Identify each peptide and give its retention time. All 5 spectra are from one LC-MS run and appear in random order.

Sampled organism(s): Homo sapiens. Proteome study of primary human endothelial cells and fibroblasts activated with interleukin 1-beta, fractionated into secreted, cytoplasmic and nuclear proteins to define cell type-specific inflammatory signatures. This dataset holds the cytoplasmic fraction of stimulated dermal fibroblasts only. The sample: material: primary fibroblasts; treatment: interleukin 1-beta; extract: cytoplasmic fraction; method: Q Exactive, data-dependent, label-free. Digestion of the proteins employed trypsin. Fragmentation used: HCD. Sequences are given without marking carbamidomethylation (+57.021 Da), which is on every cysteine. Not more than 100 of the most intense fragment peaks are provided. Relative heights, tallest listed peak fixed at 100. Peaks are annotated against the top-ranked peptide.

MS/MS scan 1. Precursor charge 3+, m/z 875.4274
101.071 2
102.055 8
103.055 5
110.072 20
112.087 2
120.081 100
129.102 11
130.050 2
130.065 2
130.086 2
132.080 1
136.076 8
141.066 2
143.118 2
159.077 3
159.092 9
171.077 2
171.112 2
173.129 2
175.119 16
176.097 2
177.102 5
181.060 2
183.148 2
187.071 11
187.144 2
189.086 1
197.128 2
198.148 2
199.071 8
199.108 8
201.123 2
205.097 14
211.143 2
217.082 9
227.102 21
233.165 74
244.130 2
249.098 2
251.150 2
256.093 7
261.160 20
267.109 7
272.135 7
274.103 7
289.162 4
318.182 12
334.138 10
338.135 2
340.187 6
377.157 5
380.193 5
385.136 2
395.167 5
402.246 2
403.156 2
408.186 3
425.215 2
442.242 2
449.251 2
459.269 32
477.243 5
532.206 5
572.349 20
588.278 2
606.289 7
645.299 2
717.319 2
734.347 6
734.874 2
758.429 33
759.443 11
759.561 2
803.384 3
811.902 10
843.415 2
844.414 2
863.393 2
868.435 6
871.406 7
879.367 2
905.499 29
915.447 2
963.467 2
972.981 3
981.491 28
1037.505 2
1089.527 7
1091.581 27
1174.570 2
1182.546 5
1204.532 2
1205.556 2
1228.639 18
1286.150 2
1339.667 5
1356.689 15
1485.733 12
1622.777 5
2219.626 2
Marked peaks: y1 175.119, y2 289.162, y3 402.246, y4 459.269, y5 572.349, y6 758.429, y7 905.499, y8 1091.581, y9 1228.639, y10 1356.689, y11 1485.733, y12 1622.777, y12^2+ 811.902, y13^2+ 868.435, y15^2+ 981.491, y17^2+ 1089.527, y19^2+ 1182.546, b2 261.160, b3 318.182, y2-NH3 272.135, y4-NH3 442.242, y10-NH3 1339.667, y12-NH3^2+ 803.384, y15-NH3^2+ 972.981, y16-NH3^2+ 1037.505, a2 233.165, int(IG-CO) 143.118, int(GE-CO) 159.077, int(IG) 171.112, int(FG-CO) 177.102, int(GE) 187.071, int(ES-CO) 189.086, int(ES-H2O) 199.071, int(EP-CO) 199.108, int(FG) 205.097, int(ES) 217.082, int(EP) 227.102, int(HE-H2O) 249.098, int(IH) 251.150, int(GES-H2O) 256.093, int(HE) 267.109, int(GES) 274.103, int(FGE) 334.138, int(PEI) 340.187, int(HEQ-H2O) 377.157, int(EIH) 380.193, int(HEQ) 395.167, int(PEIH) 477.243, int(PEIHE) 606.289, int(PEIHEQ) 734.347, Imm-Q 101.071, Imm-E 102.055, Imm-H 110.072, Imm-R-NH3 112.087, Imm-F 120.081, Imm-W 159.092
Peptide: IFGESEPEIHEQHWFWIGLNR (99%)
RT: 183.5 min

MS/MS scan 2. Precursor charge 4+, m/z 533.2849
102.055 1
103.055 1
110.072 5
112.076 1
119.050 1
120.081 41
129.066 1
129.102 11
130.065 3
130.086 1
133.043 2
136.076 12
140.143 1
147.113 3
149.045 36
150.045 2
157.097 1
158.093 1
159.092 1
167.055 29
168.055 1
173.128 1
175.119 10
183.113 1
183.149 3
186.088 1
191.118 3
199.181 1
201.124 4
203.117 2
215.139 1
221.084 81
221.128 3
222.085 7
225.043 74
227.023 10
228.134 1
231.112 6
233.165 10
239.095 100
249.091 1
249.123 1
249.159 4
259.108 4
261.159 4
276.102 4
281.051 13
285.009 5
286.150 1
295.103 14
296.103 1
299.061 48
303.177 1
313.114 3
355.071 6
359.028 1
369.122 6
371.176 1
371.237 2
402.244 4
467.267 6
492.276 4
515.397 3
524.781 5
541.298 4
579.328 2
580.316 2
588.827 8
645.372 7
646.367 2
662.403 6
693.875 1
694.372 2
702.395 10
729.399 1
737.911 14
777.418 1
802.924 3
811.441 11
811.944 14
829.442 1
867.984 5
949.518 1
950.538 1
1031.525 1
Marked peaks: y1 175.119, y2 303.177, y3 402.244, y5 662.403, y6 777.418, y7^2+ 467.267, y8^2+ 524.781, y9^2+ 588.827, y10^2+ 645.372, y11^2+ 702.395, y12^2+ 737.911, y12^3+ 492.276, y13^2+ 811.441, y13^3+ 541.298, y14^2+ 867.984, b2 249.091, y1-NH3 158.093, y2-NH3 286.150, y8-NH3 1031.525, y9-NH3^2+ 580.316, y11-NH3^2+ 693.875, y12-NH3^2+ 729.399, y13-NH3^2+ 802.924, Imm-F 120.081, y11-NH3^2+ 13C 694.372, y13^2+ 13C 811.944
Peptide: M[Oxidation]TFLFANLKDRDFLVQR (99%)
RT: 148.9 min

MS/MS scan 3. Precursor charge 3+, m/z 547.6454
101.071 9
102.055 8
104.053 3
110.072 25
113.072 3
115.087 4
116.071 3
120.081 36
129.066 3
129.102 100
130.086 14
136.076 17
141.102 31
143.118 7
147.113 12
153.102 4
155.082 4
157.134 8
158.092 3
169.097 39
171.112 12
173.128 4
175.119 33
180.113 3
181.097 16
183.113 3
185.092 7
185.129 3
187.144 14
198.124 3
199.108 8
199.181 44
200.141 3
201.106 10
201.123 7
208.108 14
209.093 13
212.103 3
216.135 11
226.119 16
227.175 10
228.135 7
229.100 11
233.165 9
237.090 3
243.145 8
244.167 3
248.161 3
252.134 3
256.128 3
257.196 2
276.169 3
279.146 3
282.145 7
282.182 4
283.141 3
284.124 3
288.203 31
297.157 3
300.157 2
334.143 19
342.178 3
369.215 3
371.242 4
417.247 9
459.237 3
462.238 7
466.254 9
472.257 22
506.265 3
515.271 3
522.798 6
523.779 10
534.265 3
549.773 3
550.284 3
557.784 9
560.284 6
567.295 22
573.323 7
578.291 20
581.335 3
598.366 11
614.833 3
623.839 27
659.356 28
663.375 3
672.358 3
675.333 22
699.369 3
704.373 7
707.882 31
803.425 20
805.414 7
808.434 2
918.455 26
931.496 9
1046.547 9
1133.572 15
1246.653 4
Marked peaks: y1 175.119, y2 288.203, y3 417.247, y5 675.333, y6 803.425, y7 918.455, y8 1046.547, y8^2+ 523.779, y9 1133.572, y9^2+ 567.295, y10 1246.653, y10^2+ 623.839, y11^2+ 659.356, y12^2+ 707.882, y12^3+ 472.257, b2 227.175, y1-NH3 158.092, y8-NH3^2+ 515.271, y10-H2O^2+ 614.833, y12-NH3^2+ 699.369, a2 199.181, int(LPA) 282.182, int(PALS) 369.215, Imm-E 102.055
Peptide: ILPALSKDKEEEIR (99%)
RT: 30.4 min

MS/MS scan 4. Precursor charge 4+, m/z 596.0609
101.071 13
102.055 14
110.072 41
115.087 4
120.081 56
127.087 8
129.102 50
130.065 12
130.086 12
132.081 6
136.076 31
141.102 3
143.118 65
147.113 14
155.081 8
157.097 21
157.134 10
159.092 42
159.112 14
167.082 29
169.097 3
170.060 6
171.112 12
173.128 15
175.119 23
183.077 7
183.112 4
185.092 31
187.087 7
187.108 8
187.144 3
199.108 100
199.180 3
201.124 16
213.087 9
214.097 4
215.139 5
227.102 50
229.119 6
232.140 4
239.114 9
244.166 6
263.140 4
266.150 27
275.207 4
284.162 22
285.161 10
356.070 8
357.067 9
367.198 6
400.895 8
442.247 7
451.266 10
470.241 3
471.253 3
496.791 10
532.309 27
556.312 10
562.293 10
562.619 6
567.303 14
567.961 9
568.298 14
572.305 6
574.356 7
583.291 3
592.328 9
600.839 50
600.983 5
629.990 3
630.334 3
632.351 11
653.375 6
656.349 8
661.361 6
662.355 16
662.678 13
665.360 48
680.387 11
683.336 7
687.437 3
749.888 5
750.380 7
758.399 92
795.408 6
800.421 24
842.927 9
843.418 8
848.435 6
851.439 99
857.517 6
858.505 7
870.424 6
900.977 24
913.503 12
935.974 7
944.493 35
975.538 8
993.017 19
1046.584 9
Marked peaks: y1 175.119, y2 232.140, y4 470.241, y5 567.303, y6 680.387, y9^2+ 496.791, y10^2+ 532.309, y11^2+ 600.839, y11^3+ 400.895, y12^2+ 665.360, y13^2+ 758.399, y15^2+ 900.977, y15^3+ 600.983, y16^2+ 944.493, y16^3+ 629.990, y17^2+ 993.017, y17^3+ 662.355, b2 171.112, b15^2+ 851.439, b15^3+ 567.961, y9-NH3 975.538, y10-NH3 1046.584, y11-NH3^2+ 592.328, y12-H2O^2+ 656.349, y13-NH3^2+ 749.888, y16-NH3^2+ 935.974, b8-H2O 848.435, b15-NH3^2+ 842.927, a2 143.118, int(GV-CO) 129.102, int(GV) 157.097, int(SV-CO) 159.112, int(PS-H2O) 167.082, int(SV-H2O) 169.097, int(PS) 185.092, int(SV) 187.108, int(PT) 199.108, int(PE) 227.102, int(TH) 239.114, int(PSV-H2O) 266.150, int(PSV) 284.162, Imm-E 102.055, Imm-H 110.072, Imm-W 159.092, b15^3+ 13C 568.298
Peptide: GLPEPSVWWEHAGVRLPTHGR (99%)
RT: 126.4 min

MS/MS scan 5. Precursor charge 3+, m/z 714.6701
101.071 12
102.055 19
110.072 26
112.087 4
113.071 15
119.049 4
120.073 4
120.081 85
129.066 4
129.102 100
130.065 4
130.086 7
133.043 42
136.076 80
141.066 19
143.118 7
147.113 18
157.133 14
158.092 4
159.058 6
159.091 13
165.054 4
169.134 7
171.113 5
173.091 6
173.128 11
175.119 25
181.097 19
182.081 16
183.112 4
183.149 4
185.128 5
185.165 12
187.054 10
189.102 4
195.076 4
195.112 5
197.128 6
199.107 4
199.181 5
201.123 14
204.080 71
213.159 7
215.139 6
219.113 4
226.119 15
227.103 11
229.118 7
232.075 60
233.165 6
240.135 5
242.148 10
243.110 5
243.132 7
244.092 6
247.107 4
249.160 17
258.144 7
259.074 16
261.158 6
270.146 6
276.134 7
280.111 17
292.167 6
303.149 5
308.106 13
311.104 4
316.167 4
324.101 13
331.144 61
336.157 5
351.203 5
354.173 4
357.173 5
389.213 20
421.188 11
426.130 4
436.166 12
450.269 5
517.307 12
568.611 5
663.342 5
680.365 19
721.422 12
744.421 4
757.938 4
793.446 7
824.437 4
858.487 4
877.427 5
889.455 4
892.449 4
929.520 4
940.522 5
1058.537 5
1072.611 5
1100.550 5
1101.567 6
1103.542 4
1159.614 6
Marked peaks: y1 147.113, y3 389.213, y3^2+ 195.112, y4 517.307, y5 680.365, y6 793.446, y7 940.522, y8 1100.550, b2 232.075, b3 331.144, y1-H2O 129.102, y1-NH3 130.086, y2-NH3 258.144, y5-NH3 663.342, a1 133.043, a2 204.080, a3 303.149, int(AV-CO) 143.118, int(AV) 171.113, int(VL-CO) 185.165, int(VL) 213.159, int(FL-CO) 233.165, int(NQ) 243.110, int(FL) 261.158, int(FQ) 276.134, int(CF-CO) 280.111, int(YK) 292.167, int(CF) 308.106, int(YC) 324.101, int(CFL) 421.188, int(CFQ) 436.166, Imm-Q 101.071, Imm-F 120.081, Imm-Y 136.076
Peptide: CAVLYCFQCFLYKNQK (99%)
RT: 167.3 min